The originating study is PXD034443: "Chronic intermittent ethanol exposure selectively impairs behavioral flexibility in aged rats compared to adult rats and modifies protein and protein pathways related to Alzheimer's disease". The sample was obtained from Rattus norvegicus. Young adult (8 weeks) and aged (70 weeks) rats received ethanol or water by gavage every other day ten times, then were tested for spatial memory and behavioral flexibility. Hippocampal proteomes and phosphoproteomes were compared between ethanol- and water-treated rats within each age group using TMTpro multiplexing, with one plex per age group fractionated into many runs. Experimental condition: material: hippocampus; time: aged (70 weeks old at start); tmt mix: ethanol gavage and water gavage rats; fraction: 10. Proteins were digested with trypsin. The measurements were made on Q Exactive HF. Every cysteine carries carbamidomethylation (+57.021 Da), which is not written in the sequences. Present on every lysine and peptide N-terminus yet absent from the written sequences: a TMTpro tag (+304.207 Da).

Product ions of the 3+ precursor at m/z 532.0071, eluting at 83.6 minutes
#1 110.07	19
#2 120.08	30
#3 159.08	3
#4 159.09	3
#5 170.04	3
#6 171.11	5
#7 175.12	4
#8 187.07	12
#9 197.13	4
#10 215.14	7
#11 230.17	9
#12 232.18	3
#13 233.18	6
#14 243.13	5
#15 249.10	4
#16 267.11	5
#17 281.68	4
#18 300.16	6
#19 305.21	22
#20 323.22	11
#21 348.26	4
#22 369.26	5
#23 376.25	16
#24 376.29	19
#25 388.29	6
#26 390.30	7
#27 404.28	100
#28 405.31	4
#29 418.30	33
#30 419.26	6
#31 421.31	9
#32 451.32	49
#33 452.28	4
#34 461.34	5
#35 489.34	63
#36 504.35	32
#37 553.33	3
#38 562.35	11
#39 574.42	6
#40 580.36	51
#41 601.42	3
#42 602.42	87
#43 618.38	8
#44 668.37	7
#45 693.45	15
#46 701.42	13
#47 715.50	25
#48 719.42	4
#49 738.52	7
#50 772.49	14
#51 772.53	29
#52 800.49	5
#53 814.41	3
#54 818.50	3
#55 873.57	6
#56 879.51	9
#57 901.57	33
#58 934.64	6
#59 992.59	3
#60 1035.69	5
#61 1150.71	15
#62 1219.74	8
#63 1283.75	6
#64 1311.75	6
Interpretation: ALILGELEK
Conf.: 0.99
Modifications: only the fixed ones; Theoretical neutral mass: 1592.9998 Da; Error: -0.2 ppm; Explained intensity: 52%; Bonds covered: 8 of 8; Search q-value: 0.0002; From protein: Out at first protein homolog (Oaf, Q6AYE5); Location: 96-104; Organism: Rattus norvegicus; Observed mass: 1592.999 Da
Fragment annotation:
* 159.08 = int. GE-28
* 171.11 = int. LG
* 187.07 = int. GE
* 215.14 = int. EL-28
* 243.13 = int. EL
* 281.68 = y2-18^2
* 300.16 = int. LGE
* 305.21 = intact tag
* 348.26 = a1
* 376.25 = b1
* 451.32 = y1
* 461.34 = a2
* 489.34 = b2
* 562.35 = y2-18
* 574.42 = a3
* 580.36 = y2
* 602.42 = b3
* 693.45 = y3
* 715.50 = b4
* 772.53 = b5
* 873.57 = a6
* 879.51 = y5
* 901.57 = b6
* 992.59 = y6